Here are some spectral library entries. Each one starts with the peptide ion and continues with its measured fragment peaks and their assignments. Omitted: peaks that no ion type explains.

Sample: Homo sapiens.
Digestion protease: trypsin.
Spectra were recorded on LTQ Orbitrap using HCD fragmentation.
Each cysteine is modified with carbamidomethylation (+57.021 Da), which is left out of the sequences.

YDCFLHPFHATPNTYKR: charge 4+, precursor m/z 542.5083
Masse 110.071 Int. 21 imm. H
Masse 120.082 Int. 8 imm. F
Masse 136.076 Int. 100 imm. Y
Masse 175.119 Int. 8 y1
Masse 209.105 Int. 5 int. HA
Masse 251.104 Int. 17 a2
Masse 251.151 Int. 8 int. LH
Masse 276.065 Int. 7 int. DC
Masse 279.099 Int. 12 b2
Masse 303.214 Int. 5 y2
Masse 389.717 Int. 30 y6++
Masse 423.137 Int. 8 int. DCF
Masse 440.241 Int. 8 y7++
Masse 444.566 Int. 12 y11+++
Masse 544.292 Int. 14 y9++
Masse 608.814 Int. 11 y10-H2O++
Masse 630.319 Int. 12 y15+++
Masse 657.343 Int. 7 y11-H2O++
Masse 666.346 Int. 28 y11++
Masse 666.850 Int. 28 y11++ iso1
Masse 668.658 Int. 7 y16+++
Masse 668.993 Int. 11 y16+++ iso1
Masse 681.366 Int. 11 y5
Masse 725.879 Int. 8 y12-H2O++
Masse 726.381 Int. 11 y12-H2O++ iso1
Masse 734.879 Int. 10 y12++
Masse 761.398 Int. 7 y6-NH3
Masse 778.423 Int. 51 y6
Masse 791.417 Int. 12 y13++
Masse 879.468 Int. 15 y7
Masse 950.515 Int. 15 y8
Probability: 0.99